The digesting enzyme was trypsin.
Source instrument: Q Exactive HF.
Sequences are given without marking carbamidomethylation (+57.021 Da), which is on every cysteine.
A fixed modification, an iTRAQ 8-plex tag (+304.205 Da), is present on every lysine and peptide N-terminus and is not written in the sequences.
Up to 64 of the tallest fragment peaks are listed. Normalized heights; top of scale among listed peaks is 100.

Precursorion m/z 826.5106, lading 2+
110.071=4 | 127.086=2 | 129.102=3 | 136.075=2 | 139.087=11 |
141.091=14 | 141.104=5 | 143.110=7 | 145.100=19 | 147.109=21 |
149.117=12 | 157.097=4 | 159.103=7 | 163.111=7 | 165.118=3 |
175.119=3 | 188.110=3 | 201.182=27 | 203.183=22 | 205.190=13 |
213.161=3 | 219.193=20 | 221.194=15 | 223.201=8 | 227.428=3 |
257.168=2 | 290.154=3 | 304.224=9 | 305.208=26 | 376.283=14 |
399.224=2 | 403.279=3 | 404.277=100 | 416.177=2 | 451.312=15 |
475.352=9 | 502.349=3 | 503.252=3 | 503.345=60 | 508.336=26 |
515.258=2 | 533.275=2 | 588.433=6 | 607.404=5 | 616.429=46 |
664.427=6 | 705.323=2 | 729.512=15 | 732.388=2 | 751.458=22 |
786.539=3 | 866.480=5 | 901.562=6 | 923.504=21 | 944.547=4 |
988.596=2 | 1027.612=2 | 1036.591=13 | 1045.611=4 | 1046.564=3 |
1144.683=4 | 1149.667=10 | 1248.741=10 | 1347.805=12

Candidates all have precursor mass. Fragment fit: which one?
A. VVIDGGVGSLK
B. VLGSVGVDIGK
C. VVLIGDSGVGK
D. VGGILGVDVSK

C, that is, VVLIGDSGVGK. Matched b and y ions per candidate: 7 for A, 5 for B, 19 for C and 3 for D.

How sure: 99%
Assignments: 129.102 [int. GV-CO] | 157.097 [int. GV] | 376.283 [a1] | 399.224 [int. LIGD] | 404.277 [b1] | 451.312 [y1] | 475.352 [a2] | 503.345 [b2] | 508.336 [y2] | 588.433 [a3] | 607.404 [y3] | 616.429 [b3] | 664.427 [y4] | 729.512 [b4] | 751.458 [y5] | 786.539 [b5] | 866.480 [y6] | 901.562 [b6] | 923.504 [y7] | 988.596 [b7] | 1027.612 [b8-H2O] | 1036.591 [y8] | 1045.611 [b8] | 1144.683 [b9] | 1149.667 [y9] | 1248.741 [y10]